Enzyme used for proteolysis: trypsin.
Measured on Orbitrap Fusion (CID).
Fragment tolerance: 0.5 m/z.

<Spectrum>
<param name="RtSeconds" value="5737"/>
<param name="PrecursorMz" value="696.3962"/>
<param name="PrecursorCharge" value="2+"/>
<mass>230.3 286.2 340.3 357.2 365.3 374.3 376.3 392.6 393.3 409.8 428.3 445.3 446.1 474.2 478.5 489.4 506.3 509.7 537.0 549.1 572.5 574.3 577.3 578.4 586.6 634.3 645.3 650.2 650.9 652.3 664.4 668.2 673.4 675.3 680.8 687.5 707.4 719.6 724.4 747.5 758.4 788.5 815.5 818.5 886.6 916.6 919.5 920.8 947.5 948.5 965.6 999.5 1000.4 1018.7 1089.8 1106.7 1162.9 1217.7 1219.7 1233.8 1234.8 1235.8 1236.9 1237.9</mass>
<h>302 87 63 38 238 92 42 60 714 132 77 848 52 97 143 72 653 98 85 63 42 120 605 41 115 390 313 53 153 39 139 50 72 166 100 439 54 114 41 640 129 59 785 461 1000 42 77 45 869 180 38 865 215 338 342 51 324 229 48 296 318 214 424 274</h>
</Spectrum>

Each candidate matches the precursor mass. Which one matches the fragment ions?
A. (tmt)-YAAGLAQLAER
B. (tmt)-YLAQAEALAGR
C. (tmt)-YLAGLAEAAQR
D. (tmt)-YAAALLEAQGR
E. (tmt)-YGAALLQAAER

Choice C, (tmt)-YLAGLAEAAQR.

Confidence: 99%
Annotation: 286.2 [y2-NH3], 357.2 [y3-NH3], 365.3 [a1], 374.3 [y3], 393.3 [b1], 428.3 [y4-NH3], 445.3 [y4], 446.1 [y4 13C], 478.5 [a2], 506.3 [b2], 574.3 [y5], 577.3 [b3], 578.4 [b3 13C], 634.3 [b4], 645.3 [y6], 687.5 [p-H2O^2+], 747.5 [b5], 758.4 [y7], 815.5 [y8], 818.5 [b6], 886.6 [y9], 919.5 [a7], 947.5 [b7], 948.5 [b7 13C], 999.5 [y10], 1000.4 [y10 13C], 1018.7 [b8], 1089.8 [b9], 1217.7 [b10]